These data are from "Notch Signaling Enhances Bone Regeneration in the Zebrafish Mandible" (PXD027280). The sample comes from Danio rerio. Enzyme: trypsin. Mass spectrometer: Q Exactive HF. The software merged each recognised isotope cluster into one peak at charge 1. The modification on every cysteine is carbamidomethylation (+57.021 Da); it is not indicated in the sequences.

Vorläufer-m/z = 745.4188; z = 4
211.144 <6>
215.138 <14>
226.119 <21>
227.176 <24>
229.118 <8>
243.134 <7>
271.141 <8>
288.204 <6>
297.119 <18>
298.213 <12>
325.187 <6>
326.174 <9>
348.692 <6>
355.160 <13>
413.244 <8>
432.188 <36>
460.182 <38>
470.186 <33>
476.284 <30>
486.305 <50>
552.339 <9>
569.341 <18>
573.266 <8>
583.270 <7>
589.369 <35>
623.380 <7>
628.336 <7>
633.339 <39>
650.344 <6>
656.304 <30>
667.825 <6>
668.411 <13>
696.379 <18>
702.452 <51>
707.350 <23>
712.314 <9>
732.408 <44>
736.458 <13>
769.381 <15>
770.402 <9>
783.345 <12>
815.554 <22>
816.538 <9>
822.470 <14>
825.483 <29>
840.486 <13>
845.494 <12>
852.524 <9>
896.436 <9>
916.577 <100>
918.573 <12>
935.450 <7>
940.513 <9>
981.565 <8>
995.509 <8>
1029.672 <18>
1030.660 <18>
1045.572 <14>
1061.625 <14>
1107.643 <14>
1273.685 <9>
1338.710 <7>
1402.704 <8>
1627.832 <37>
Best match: LLAVEAGVSIATLLPQEDLEALVM(ox)PTLR (highly likely, 90%)
Mods: oxidation on M24
Theoretical neutral mass: 2977.6410 Da
Error: +1.7 ppm
Explained intensity: 34%
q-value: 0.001
Observed mass: 2977.646 Da
Order not shown by the fragments: V4-S9, I10-L14, P15-E17, D18-L19, E20-A21, P25-T26, L27-R28
Fragment matches:
- 288.20: y2
- 486.31: y4
- 633.34: y5
- 732.41: y6
- 845.49: y7
- 1045.57: y9
- 1273.69: y11
- 1627.83: y14
- 227.18: b2
- 298.21: b3
- 840.49: b9
- 569.34: y5-64
- 668.41: y6-64
- 628.34: y11-18(2+)
- 822.47: b9-18
- 1107.64: b12-18
- 355.16: internal-PQE
- 470.19: internal-PQED
- 583.27: internal-PQEDL
- 712.31: internal-PQEDLE